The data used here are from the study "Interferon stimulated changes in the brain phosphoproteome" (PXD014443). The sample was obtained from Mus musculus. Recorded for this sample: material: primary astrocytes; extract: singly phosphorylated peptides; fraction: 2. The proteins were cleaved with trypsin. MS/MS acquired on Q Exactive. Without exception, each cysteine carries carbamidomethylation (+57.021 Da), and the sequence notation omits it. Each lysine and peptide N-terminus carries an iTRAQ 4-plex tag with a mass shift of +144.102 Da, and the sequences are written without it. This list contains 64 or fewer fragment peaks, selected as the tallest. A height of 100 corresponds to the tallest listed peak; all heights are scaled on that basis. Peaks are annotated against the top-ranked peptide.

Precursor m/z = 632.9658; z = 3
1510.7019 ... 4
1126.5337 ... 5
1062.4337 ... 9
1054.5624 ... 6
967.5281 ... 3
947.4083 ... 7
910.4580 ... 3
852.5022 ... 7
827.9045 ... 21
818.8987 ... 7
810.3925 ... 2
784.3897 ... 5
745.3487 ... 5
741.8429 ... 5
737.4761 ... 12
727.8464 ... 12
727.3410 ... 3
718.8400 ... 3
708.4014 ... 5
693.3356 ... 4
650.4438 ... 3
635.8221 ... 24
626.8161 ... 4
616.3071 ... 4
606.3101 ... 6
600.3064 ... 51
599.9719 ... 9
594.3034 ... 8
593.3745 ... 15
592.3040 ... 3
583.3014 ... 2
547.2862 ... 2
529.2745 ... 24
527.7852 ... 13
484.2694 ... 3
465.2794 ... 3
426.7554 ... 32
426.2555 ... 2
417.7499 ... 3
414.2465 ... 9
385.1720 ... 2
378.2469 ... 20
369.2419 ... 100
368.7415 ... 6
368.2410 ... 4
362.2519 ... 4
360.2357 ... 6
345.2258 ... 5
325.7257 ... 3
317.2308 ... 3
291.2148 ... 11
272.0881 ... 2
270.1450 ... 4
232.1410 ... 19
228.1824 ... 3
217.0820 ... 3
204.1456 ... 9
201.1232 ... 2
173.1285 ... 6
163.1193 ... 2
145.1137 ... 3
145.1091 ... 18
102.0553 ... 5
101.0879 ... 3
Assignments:
y1	291.2148
y2	378.2469
y3	650.4438
y3++	325.7257
y4	737.4761
y4++	369.2419
y5	852.5022
y5++	426.7554
y6	967.5281
y6++	484.2694
y7	1054.5624
y7++	527.7852
y8++	592.3040
y9++	635.8221
y10++	693.3356
b1	232.1410
b2	345.2258
y2-H2O	360.2357
y5-H2O++	417.7499
y8-H2O++	583.3014
y9-H2O++	626.8161
y11-H3PO4++	727.8464
y12-H3PO4++	784.3897
b3-H3PO4	414.2465
b4-H3PO4	529.2745
b5-H3PO4	616.3071
b6-H3PO4	745.3487
b8-H3PO4	947.4083
b9-H3PO4	1062.4337
a1	204.1456
a2	317.2308
precursor-H3PO4+++	600.3064
internal SE	217.0820
immonium E	102.0553
tag ion	145.1091
Top candidate: SLS(ph)DSESDDSKSK, likely, 75%; or SLSDS(ph)ESDDSKSK, long shot, 25%
The doubt is over which residue is modified.
Source protein: Chromobox protein homolog 3 (Cbx3, P23198); Protein positions: 93-105; Taxon: Mus musculus; Neutral mass: 1895.876 Da